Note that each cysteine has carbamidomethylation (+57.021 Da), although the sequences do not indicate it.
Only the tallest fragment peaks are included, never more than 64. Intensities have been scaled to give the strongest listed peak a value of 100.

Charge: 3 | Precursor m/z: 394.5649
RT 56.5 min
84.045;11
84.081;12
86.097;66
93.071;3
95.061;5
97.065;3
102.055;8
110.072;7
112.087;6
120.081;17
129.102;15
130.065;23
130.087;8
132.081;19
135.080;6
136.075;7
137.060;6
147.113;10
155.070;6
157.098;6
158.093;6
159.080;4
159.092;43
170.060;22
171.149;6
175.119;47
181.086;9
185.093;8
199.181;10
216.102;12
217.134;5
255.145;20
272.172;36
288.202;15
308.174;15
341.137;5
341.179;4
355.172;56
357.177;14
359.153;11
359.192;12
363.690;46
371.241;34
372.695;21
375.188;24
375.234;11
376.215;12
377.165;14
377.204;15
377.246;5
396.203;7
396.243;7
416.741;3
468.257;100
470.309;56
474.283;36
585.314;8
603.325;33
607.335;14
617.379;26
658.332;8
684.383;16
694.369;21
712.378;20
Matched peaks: y1+ +R = 175.119, y2+ +P = 272.172, y3+ +V = 371.241, y4+ +V = 470.309, y5+ +F = 617.379, b3+ +(+26.02)-RGD = 355.172, b4+ +L = 468.257, b6+ +PF = 712.378, y1-NH3+ = 158.093, y2-NH3+ = 255.145, b6-H2O+ = 694.369, a6+ = 684.383, L/I immonium = 86.097, R-NH3 immonium = 112.087, F immonium = 120.081
Proposed peptide: (+26.02)-RGDLPFVVPR (likely, 80%) / something else (long shot, 20%)

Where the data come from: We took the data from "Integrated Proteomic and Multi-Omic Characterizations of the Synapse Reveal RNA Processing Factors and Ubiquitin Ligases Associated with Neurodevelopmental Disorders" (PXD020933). The study's record names Homo sapiens and Mus musculus. Conditions of this sample: strain: hiPSC-derived induced neurons; material: induced neurons; time: 3 weeks; extract: postsynaptic density fraction. The protease here was trypsin. Fragmentation by HCD; spectra measured on Q Exactive.